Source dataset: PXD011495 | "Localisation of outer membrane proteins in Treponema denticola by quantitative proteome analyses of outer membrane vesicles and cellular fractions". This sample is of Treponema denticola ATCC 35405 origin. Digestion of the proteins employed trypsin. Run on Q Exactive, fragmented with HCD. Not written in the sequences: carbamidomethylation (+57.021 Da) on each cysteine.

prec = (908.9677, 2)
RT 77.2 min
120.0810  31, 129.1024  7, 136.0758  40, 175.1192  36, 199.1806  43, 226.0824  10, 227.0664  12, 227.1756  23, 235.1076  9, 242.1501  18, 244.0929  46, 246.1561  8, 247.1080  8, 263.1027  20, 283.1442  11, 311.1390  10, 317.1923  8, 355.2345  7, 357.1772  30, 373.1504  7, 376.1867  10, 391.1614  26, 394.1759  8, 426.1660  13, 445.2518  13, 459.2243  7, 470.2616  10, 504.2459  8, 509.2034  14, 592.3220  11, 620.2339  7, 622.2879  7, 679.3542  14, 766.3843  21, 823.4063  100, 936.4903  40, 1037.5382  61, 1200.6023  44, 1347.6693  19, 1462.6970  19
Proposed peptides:
1) ILQDFYTIGSSFGAAAR - 99%
Elemental formula: C83H125N21O25
Precursor mass error: +2.9 ppm
Intensity explained: 88%
Cleavages seen: 14 of 16
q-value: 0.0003
Protein's organism: Treponema denticola
Neutral mass: 1815.921 Da
What each peak is: 175.1192 y1, 246.1561 y2, 317.1923 y3, 445.2518 y5, 592.3220 y6, 679.3542 y7, 766.3843 y8, 823.4063 y9, 936.4903 y10, 1037.5382 y11, 1200.6023 y12, 1347.6693 y13, 1462.6970 y14, 227.1756 b2, 355.2345 b3, 470.2616 b4, 199.1806 a2, 235.1076 SF internal, 242.1501 LQ internal, 244.0929 QD internal, 263.1027 DF internal, 283.1442 FY-CO internal, 311.1390 FY internal, 357.1772 LQD internal, 391.1614 QDF internal, 426.1660 DFY internal, 504.2459 LQDF internal, 120.0810 immonium F, 136.0758 immonium Y